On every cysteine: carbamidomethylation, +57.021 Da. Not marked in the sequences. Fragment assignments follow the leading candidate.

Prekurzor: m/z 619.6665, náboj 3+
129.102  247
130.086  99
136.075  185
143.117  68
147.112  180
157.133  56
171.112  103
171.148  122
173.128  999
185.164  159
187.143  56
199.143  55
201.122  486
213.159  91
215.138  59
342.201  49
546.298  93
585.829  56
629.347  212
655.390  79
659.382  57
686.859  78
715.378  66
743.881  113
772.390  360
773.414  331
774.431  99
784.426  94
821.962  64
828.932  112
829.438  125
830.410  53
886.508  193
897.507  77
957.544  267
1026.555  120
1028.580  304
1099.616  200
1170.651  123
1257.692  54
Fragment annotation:
| m/z | ion |
|---|---|
| 147.112 | y1 |
| 546.298 | y5 |
| 659.382 | y6 |
| 773.414 | y7 |
| 886.508 | y8 |
| 957.544 | y9 |
| 1028.580 | y10 |
| 1099.616 | y11 |
| 1170.651 | y12 |
| 585.829 | y12^2 |
| 1257.692 | y13 |
| 629.347 | y13^2 |
| 686.859 | y14^2 |
| 715.378 | y15^2 |
| 743.881 | y16^2 |
| 772.390 | y17^2 |
| 828.932 | y18^2 |
| 201.122 | b2 |
| 129.102 | y1-18 |
| 130.086 | y1-17 |
| 173.128 | a2 |
| 143.117 | int. IG-28 |
| 171.112 | int. IG |
| 829.438 | y18^2+i |
Ranked matches: {"SIIGGGDSAAAAINLGRADK": "confident, 99%"}
Calculated monoisotopic mass: 1855.9752 Da | Precursor error: +1.3 ppm | Explained intensity: 78% | Bonds covered: 15 of 19

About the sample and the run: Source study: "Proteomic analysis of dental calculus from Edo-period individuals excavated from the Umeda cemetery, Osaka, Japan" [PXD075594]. Calculus (<10 mg) decalcified with EDTA (Tryps-IN protocol); EDTA supernatant and washed pellet fractions digested with trypsin and Lys-C, C18 StageTip cleanup; LC-MS/MS on Orbitrap Q Exactive Plus. The sample: organism: Homo sapiens; material: dental calculus (archaeological). Protease for the digest: trypsin. The spectra come from Q Exactive Plus, and fragmentation was by HCD.